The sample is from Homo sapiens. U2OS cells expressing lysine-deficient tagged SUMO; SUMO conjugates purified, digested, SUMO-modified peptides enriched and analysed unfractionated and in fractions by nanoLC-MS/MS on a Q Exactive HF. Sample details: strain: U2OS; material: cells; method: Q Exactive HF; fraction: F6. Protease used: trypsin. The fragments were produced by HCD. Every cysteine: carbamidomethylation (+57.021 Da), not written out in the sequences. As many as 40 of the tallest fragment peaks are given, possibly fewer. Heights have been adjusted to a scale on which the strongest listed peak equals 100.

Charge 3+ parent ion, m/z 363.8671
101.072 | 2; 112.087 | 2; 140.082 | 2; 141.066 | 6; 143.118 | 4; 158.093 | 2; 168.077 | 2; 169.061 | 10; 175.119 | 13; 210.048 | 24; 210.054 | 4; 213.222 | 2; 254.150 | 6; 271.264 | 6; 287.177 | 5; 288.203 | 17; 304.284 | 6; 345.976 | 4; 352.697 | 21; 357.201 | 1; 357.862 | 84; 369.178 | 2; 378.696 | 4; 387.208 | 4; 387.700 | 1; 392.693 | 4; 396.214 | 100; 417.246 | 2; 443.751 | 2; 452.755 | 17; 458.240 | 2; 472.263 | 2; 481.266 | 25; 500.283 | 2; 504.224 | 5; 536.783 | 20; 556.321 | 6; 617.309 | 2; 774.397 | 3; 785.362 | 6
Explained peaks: 175.119 -> y1 +R, 288.203 -> y2 +I, 417.246 -> y3 +Q(deam), 287.177 -> y4++ +R, 352.697 -> y5++ +M, 396.214 -> y6++ +S, 452.755 -> y7++ +L, 481.266 -> y8++ +G, 458.240 -> b8++, 556.321 -> y4-NH3, 774.397 -> y6-NH3, 387.208 -> y6-H2O++, 387.700 -> y6-NH3++, 443.751 -> y7-H2O++, 472.263 -> y8-H2O++, 168.077 -> b2-H2O, 169.061 -> b2-NH3, 369.178 -> b4-NH3, 785.362 -> b7-NH3, 392.693 -> b7-H2O++, 101.072 -> a1, 158.093 -> a2, 357.862 -> prec-H2O+++, 504.224 -> internal SMRQ(deam), 112.087 -> R-NH3 immonium
Rank 1: QGLSMRQ(deam)IR - high, 99%
Modifications: deamidation on Q7 | Calculated mass: 1088.5761 Da | Mass error: +3.1 ppm | Bonds covered: 8 of 8 | Neutral mass: 1088.579 Da